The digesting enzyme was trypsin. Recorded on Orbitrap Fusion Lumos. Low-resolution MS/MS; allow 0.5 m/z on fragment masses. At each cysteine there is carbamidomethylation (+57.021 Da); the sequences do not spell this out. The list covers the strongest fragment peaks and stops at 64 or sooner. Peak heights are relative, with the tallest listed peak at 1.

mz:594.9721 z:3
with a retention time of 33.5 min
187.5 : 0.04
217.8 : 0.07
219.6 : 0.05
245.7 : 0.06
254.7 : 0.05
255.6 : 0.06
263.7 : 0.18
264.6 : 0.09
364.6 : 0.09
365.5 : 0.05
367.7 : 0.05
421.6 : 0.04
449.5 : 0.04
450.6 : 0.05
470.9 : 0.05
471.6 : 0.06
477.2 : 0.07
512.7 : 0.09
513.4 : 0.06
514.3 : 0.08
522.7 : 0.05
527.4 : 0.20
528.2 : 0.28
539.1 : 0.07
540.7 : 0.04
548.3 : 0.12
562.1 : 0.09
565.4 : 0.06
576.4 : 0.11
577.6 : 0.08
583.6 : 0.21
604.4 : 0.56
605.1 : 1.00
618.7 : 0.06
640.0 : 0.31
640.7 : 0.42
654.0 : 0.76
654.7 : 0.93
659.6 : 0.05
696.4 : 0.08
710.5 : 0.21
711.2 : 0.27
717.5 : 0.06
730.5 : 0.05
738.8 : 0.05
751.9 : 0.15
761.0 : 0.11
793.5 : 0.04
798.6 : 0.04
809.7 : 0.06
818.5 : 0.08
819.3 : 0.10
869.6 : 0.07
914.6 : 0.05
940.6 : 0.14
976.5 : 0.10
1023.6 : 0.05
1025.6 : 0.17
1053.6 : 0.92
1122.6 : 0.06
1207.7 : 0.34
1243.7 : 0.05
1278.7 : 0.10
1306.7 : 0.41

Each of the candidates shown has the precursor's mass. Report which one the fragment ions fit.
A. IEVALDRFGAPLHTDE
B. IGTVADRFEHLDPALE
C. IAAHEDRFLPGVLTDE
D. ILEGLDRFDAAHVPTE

The answer is C.

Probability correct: 0.99
Annotated peaks: 477.2 (y(4)); 576.4 (y(5)); 730.5 (y(7)); 793.5 (b(7)); 940.6 (b(8)); 470.9 (b(8) 2+); 1053.6 (b(9)); 527.4 (b(9) 2+); 1207.7 (b(11)); 604.4 (b(11) 2+); 1306.7 (b(12)); 654.0 (b(12) 2+); 710.5 (b(13) 2+); 761.0 (b(14) 2+); 818.5 (b(15) 2+); 1243.7 (y(11)-H2O); 751.9 (b(14)-H2O 2+); 1025.6 (a(9)); 1278.7 (a(12))